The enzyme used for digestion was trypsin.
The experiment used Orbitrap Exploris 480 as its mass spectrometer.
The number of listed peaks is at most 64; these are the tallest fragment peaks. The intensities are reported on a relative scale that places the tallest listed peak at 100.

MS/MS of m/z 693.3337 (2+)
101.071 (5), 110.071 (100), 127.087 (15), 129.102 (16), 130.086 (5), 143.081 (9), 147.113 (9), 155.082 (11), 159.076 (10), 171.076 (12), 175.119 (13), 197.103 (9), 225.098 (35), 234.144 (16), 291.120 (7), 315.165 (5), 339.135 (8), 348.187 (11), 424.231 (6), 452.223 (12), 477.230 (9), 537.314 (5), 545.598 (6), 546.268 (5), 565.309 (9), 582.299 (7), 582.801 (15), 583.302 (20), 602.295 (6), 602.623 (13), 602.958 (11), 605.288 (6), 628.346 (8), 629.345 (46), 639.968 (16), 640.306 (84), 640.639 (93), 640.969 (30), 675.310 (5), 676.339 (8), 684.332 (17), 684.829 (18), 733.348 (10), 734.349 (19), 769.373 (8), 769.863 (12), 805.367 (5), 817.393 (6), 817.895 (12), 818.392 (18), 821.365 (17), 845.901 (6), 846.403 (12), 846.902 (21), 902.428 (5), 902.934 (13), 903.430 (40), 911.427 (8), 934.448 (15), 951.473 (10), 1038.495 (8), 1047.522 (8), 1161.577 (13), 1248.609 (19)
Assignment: HSNLIESQENSK
ID confidence: 99%
Modifications: none
Monoisotopic mass: 1384.6583 Da
Share of listed intensity explained: 38%
Bonds covered: 10 of 11
Order not fixed by the main ion series: E6-S7
Marked peaks: 110.07 immonium H, 225.10 b2+, 1248.61 y11+, 684.83 precursor-NH3++, 821.37 y7+, 684.33 precursor-H2O++, 129.10 y1-H2O+, 234.14 y2+, 934.45 y8+, 1161.58 y10+, 452.22 b4+, 348.19 y3+, 147.11 y1+, 477.23 y4+, 197.10 a2+, 565.31 b5+, 339.14 b3+, 676.34 b6-H2O+, 1047.52 y9+, 1038.50 b9+, 605.29 y5+, 424.23 a4+, 315.17 int SNL, 101.07 immonium Q, 130.09 y1-NH3+, 537.31 a5+